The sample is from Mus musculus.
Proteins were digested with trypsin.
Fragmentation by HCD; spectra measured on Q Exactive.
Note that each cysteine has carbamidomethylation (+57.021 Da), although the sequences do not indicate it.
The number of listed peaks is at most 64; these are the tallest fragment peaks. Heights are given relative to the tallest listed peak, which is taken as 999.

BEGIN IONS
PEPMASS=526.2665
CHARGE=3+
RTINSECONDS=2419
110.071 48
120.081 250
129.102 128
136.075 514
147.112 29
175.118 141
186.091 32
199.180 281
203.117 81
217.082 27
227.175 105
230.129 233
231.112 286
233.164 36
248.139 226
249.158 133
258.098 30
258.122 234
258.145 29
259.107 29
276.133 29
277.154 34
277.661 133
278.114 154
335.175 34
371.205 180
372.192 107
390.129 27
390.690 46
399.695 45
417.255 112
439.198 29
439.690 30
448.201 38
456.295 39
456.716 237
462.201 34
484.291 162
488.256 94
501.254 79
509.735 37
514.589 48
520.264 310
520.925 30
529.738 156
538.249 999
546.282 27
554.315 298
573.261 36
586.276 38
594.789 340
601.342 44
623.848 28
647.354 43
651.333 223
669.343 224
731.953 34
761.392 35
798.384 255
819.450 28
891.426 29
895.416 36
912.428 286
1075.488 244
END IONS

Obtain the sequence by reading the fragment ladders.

The 3+ precursor at m/z 526.2665 corresponds to a neutral mass of 1575.778 Da.

The y-ion series, read from the C-terminus, with a start of 19.018 (water plus a proton):
y1 175.118: +156.100 = R
y? 417.255: +242.137 = a gap, perhaps E + L/I, or K + N
y? 554.315: +137.060 = H
y? 669.343: +115.028 = D
y? 798.384: +129.041 = E
y? 912.428: +114.044 = N
y? 1075.488: +163.060 = Y
Delta mass, final y ion to intact peptide (MH+): 501.30 = an unresolved gap

That gives {501.30}YNEDH{242.137}R; these steps do not settle the rest.

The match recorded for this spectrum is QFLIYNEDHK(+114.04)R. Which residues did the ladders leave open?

QFLI weighs 501.295, for the gap of 501.30.
K(+114.04) weighs 242.138, for the gap of 242.137.
Calculated mass 1575.779 Da; observed 1575.778 Da.

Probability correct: 99%
Annotated peaks: 110.07 = Imm-H | 120.08 = Imm-F | 136.08 = Imm-Y | 175.12 = y1 | 199.18 = int(LI-CO) | 227.18 = int(LI) | 248.14 = a2 | 249.16 = int(IY-CO) | 258.12 = b2-H2O | 259.11 = b2-NH3 | 276.13 = b2 | 277.15 = int(IY) | 277.66 = y3²⁺ | 278.11 = int(YN) | 335.18 = y4²⁺ | 371.21 = b3-H2O | 372.19 = b3-NH3 | 390.69 = y5-H2O²⁺ | 399.70 = y5²⁺ | 417.26 = y2 | 448.20 = y6-NH3²⁺ | 456.72 = y6²⁺ | 484.29 = b4-H2O | 520.26 = precursor-H2O³⁺ | 529.74 = y7-NH3²⁺ | 538.25 = y7²⁺ | 554.32 = y3 | 586.28 = y8-NH3²⁺ | 594.79 = y8²⁺ | 647.35 = b5-H2O | 651.33 = y9²⁺ | 669.34 = y4 | 761.39 = b6-H2O | 798.38 = y5 | 891.43 = b7-NH3 | 912.43 = y6 | 1075.49 = y7